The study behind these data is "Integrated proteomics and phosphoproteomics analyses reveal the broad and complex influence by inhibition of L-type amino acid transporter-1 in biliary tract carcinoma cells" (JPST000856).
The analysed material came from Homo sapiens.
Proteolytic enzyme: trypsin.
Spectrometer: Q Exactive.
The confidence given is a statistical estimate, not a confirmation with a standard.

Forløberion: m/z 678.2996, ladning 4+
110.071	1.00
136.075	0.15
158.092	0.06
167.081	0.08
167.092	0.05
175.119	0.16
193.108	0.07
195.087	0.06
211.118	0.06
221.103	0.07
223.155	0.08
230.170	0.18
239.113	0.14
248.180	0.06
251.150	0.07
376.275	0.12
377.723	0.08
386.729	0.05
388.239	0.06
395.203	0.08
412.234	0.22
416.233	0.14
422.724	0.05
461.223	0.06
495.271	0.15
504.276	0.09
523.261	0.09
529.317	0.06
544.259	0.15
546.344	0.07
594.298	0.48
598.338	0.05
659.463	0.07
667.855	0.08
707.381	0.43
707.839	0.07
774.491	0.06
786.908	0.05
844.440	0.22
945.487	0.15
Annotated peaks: 175.119 is y1; 395.203 is y3; 523.261 is y4; 594.298 is y5; 707.381 is y6; 844.440 is y7; 422.724 is y7(2+); 945.487 is y8; 416.233 is b2; 529.317 is b3; 158.092 is y1-NH3; 598.338 is b4-H3PO4; 377.723 is b5-H3PO4(2+); 461.223 is b6-H3PO4(2+); 388.239 is a2; 211.118 is int(TH-CO); 221.103 is int(TH-H2O); 223.155 is int(HL-CO); 239.113 is int(TH); 251.150 is int(HL); 110.071 is H immonium; 136.075 is Y immonium; 230.170 is tag ion
Possible sequences:
- (tmt)-GELS(ph)RS(ph)PS(ph)PFTHTHLAQGYR | 55%
- (tmt)-GELS(ph)RS(ph)PSPFT(ph)HTHLAQGYR | 35%
The peaks do not settle the modification site.
Protein: Breast cancer type 1 susceptibility protein (BRCA1, P38398)